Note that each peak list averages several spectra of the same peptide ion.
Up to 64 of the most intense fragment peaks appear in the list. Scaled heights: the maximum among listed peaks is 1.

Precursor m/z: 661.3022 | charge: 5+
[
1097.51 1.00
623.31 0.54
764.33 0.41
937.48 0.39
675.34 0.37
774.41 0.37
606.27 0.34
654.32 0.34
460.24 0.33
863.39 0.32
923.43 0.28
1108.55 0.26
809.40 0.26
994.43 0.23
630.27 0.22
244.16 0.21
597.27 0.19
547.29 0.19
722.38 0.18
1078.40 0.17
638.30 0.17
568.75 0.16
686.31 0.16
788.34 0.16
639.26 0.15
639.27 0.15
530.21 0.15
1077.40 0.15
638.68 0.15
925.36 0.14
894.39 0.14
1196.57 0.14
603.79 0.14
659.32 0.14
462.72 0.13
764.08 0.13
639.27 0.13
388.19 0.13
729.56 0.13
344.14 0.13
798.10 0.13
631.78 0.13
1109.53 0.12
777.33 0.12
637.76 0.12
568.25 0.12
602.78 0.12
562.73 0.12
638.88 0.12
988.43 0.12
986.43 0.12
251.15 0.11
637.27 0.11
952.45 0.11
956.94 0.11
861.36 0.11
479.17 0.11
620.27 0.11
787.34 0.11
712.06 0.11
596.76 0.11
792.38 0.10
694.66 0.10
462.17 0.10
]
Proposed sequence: IHHAAEHFTADC(cam)SHDNRPYSFSVYTPSR
Match confidence: 0.90
Formula: C144H204N44O45S
Protein match: 1,4-alpha-glucan-branching enzyme 2, chloroplastic/amyloplastic (SBE1, Q08047)
Identified fragments: 251.15: b2+; 388.19: b3+; 460.24: y4+; 603.79: y10++; 606.27: y5-NH3+; 623.31: y5+; 638.30: y16+++; 638.68: y27^5; 638.88: y27^5 13C; 659.32: b6+; 722.38: y6+; 787.34: y20+++; 792.38: y7-NH3+; 809.40: y7+; 956.94: y16++; 1097.51: b10-H2O+

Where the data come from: The sample originates from Zea mays. The experiment used CID for fragmentation.